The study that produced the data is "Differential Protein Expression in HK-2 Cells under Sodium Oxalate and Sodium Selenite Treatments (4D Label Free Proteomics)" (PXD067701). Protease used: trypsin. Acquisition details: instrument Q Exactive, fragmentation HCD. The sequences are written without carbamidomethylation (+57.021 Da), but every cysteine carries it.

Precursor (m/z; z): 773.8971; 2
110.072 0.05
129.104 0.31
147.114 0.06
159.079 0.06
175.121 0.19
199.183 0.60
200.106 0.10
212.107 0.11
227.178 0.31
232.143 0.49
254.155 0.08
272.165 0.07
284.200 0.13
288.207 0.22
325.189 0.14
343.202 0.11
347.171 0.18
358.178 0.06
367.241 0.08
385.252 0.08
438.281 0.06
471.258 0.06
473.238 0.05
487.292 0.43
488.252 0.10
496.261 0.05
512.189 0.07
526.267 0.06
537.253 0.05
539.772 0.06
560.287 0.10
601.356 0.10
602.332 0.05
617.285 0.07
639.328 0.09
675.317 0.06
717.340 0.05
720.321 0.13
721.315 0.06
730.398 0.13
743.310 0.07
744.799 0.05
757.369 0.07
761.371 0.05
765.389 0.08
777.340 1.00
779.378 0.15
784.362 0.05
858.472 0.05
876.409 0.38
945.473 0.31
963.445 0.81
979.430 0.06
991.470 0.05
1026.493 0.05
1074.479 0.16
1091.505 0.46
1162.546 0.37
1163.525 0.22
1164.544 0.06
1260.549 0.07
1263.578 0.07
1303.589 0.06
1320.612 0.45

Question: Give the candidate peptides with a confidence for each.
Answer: {"ILGTAQSVGCNVDGR": 0.99}

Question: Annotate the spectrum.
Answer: 159.079: internal-GT, 175.121: y1, 199.183: a2, 200.106: internal-AQ, 227.178: b2, 232.143: y2, 254.155: internal-LGT-H2O, 272.165: internal-LGT, 284.200: b3, 343.202: internal-LGTA, 347.171: y3, 358.178: internal-GTAQ, 367.241: b4-H2O, 385.252: b4, 438.281: b5-H2O, 537.253: y10-H2O^2, 560.287: y5, 720.321: y6, 765.389: parent-NH3^2, 777.340: y7, 876.409: y8, 963.445: y9, 1074.479: y10-NH3, 1091.505: y10, 1162.546: y11, 1263.578: y12, 1303.589: y13-NH3, 1320.612: y13